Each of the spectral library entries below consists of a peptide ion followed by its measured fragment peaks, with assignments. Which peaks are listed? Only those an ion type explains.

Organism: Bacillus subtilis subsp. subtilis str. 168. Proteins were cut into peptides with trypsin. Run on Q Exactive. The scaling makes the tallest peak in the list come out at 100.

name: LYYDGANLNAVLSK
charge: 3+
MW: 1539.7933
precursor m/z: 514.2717
m/z, rel_int, Annotation
129.103, 17, y1-H2O
130.087, 8, y1-NH3
136.076, 100, Y immonium
147.113, 14, y1
215.139, 21, y4-NH3^2
216.134, 5, y2-H2O
234.145, 25, y2
249.159, 35, a2
277.155, 12, b2
285.156, 10, int NAV
336.120, 8, int YDG
347.229, 19, y3
446.296, 10, y4
517.337, 19, y5
631.381, 11, y6
Chance of being right: 99%

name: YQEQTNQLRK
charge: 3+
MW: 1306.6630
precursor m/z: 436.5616
m/z, rel_int, Annotation
101.071, 4, Q immonium
112.087, 2, R-NH3 immonium
129.102, 8, y1-H2O
130.087, 6, y1-NH3
136.076, 100, Y immonium
147.113, 9, y1
240.098, 7, int QE-H2O
258.108, 2, int QE
275.104, 3, b2-NH3
292.128, 5, b2
303.214, 4, y2
416.299, 3, y3
499.775, 3, y8-H2O^2
500.266, 2, y8-NH3^2
544.359, 4, y4
564.294, 3, y9-NH3^2
658.396, 5, y5
759.444, 5, y6
Chance of being right: 99%